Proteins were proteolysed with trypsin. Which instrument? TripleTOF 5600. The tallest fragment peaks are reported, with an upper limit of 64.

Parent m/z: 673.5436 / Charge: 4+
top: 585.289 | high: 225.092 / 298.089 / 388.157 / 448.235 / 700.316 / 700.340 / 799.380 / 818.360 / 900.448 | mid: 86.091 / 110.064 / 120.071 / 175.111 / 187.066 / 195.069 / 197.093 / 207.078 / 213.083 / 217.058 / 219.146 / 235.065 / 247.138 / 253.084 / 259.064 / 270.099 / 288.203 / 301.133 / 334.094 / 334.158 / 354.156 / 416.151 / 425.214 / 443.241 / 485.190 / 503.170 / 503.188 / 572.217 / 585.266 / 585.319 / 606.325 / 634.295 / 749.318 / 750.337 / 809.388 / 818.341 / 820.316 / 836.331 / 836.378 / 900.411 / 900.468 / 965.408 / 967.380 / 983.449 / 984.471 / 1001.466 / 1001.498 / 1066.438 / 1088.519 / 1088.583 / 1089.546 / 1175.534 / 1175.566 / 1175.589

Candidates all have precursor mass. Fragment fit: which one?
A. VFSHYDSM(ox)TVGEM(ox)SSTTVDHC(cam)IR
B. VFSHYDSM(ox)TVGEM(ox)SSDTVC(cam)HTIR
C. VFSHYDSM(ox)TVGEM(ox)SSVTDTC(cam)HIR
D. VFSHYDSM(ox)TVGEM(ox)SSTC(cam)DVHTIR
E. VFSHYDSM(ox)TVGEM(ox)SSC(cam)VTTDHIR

Option A.

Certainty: very strong, 99%
Peak annotations: 219.146 a2, 288.203 y2, 388.157 internal-SHY, 448.235 y3, 503.188 internal-SHYD, 585.289 y4, 634.295 b5, 700.316 y5, 749.318 b6, 799.380 y6, 818.341 b7-H2O, 900.448 y7, 984.471 y8-NH3, 1001.498 y8, 1066.438 b9-H2O, 1088.519 y9, 1175.534 y10